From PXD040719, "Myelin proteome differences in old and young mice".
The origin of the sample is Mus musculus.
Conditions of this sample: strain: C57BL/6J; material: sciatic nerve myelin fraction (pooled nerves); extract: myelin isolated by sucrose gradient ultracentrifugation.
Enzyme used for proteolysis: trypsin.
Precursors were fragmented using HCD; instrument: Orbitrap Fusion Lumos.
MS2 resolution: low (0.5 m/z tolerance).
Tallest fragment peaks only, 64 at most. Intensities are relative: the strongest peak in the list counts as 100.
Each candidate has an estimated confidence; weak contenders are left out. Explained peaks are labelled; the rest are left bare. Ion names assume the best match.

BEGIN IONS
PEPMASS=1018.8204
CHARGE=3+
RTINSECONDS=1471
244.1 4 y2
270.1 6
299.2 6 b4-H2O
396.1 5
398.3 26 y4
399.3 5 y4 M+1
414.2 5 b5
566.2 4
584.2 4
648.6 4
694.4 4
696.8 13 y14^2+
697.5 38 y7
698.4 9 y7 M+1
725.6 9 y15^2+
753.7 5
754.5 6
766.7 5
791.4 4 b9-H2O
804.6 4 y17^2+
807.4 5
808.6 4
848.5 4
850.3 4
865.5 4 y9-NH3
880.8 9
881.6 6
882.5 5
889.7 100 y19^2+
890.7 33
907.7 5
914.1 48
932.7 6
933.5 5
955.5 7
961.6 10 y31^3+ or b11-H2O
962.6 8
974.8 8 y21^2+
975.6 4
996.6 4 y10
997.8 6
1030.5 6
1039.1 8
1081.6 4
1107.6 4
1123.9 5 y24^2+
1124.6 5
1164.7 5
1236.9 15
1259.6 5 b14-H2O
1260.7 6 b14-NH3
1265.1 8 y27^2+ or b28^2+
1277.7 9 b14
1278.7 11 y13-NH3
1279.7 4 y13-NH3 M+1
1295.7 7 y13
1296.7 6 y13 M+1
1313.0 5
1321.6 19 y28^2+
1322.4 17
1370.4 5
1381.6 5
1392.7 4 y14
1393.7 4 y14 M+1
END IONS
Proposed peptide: GDSGPP[+15.9949]GPQGLQGIP[+15.9949]GTGGPP[+15.9949]GENGKP[+15.9949]GEPGPK (prob. 0.55); or GDSGPP[+15.9949]GPQGLQGIP[+15.9949]GTGGPP[+15.9949]GENGKPGEP[+15.9949]GPK (prob. 0.10)
These differ only in where the modification sits.
Measured neutral mass: 3053.439 Da